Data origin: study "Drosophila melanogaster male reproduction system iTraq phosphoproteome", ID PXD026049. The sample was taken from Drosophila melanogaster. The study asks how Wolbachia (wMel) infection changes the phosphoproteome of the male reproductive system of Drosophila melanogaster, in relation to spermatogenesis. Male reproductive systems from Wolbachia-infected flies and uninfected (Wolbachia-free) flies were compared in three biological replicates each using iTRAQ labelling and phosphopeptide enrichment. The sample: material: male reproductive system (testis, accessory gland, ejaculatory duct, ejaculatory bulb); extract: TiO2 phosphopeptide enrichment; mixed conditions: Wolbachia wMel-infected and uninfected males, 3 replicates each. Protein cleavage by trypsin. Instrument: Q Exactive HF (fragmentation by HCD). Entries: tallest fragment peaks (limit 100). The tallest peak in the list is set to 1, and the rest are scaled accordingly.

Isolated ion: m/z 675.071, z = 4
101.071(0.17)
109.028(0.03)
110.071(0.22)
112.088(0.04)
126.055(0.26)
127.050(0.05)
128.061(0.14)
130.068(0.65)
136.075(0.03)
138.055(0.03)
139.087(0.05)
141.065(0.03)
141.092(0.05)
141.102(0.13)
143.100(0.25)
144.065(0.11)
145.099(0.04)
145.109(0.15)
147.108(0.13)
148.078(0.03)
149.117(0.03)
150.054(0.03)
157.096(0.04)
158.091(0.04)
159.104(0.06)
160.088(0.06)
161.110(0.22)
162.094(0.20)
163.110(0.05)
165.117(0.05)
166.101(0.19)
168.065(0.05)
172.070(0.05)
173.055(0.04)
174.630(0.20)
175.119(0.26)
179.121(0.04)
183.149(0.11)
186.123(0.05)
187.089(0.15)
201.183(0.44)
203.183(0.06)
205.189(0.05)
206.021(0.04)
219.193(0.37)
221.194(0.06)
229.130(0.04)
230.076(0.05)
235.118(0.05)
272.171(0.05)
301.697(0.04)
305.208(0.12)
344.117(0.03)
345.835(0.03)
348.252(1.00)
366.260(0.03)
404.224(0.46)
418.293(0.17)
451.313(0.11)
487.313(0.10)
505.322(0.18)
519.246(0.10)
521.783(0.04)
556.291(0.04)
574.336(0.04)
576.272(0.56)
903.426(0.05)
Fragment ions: immonium Q 101.071, immonium H 110.071, immonium R-NH3 112.088, y1-NH3+ 158.091, y1+ 175.119, y2-NH3+ 229.130, int(GGN(+0.98)) 230.076, int(N(+0.98)GGN) 344.117, y4+ 404.224, b1+ 418.293, b2-H2O+ 487.313, y5+ 519.246, y6+ 576.272, y10+ 903.426
Likeliest peptide: (+304.21)-LSPHS(+79.97)PHSPIQGGN(+0.98)GGNVGDGTAR (possible); (+304.21)-LSPHS(+79.97)PHSPIQGGNGGNVGDGTAR isolated at M+1 (unlikely); (+304.21)-LSPHSPHS(+79.97)PIQGGNGGNVGDGTAR isolated at M+1 (unlikely)